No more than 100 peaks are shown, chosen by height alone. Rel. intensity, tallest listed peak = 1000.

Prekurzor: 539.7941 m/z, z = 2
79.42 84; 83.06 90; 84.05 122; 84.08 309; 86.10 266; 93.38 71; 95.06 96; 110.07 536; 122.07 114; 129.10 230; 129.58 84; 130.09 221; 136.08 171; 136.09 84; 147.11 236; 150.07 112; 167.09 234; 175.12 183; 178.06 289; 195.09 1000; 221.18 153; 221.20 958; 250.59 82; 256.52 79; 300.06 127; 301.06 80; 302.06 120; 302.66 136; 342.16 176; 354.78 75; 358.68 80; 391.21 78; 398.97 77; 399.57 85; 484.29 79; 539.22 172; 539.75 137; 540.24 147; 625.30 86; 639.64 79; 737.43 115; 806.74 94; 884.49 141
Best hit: GHFGPVHSIK [very likely, 90%]
Elemental formula: C50H75N15O12 | Calculated monoisotopic mass: 1077.5720 Da | Precursor mass error: +1.6 ppm | Explained intensity: 46% | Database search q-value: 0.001 | From protein: Eukaryotic translation initiation factor 3 subunit I (PF3D7_0716800, Q8IBT2) | Location: 286-295 | Measured neutral mass: 1077.574 Da | Stretches of unproven order: G1-H2, G4-V6, H7-I9
Ion assignments: 84.08 = Imm-K-NH3 | 86.10 = Imm-L/I | 110.07 = Imm-H | 129.10 = y1-H2O | 130.09 = y1-NH3 | 147.11 = y1 | 167.09 = a2 | 195.09 = b2 | 342.16 = b3 | 391.21 = int(GPVH) | 484.29 = y4 | 737.43 = y7 | 884.49 = y8

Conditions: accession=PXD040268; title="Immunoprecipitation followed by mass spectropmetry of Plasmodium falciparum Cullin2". The analysed material came from Plasmodium falciparum 3D7. Saponin-isolated parasites lysed in NP-40 buffer, anti-HA immunoprecipitation with protein A/G beads, SDS elution, in-gel stacking, trypsin digestion; LC-MS/MS on Q Exactive HF with HCD fragmentation. Conditions of this sample: material: asexual blood-stage parasites (saponin-isolated); genotype: PfCullin-2-cDDHA knock-in (HA-tagged); treatment: bait PfCullin-2-HA; extract: anti-HA immunoprecipitate. Protease used: trypsin. MS instrument: Q Exactive HF | fragmentation: HCD.